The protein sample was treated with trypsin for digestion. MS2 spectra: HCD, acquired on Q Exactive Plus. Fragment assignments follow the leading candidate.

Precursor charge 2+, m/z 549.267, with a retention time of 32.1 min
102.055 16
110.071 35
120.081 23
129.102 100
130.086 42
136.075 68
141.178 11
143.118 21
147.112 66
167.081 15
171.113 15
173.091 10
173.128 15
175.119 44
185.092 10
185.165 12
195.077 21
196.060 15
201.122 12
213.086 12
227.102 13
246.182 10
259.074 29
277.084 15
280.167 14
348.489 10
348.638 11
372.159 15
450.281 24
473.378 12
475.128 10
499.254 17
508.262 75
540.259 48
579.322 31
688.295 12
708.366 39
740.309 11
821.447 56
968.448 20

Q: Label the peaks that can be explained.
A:
102.055 → a1
120.081 → immonium F
175.119 → y1
213.086 → b2-CH4SO
259.074 → b2-H2O
277.084 → b2
372.159 → b3-H2O
450.281 → y3
540.259 → prec-H2O^2
579.322 → y4
708.366 → y5
821.447 → y6

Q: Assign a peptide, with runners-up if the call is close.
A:
  EM[Oxidation]LEEFKR (almost certain)

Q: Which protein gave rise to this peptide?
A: Signal recognition particle 54 kDa protein (AXG93_461s1210, A0A176VDV4), residues 418 to 425.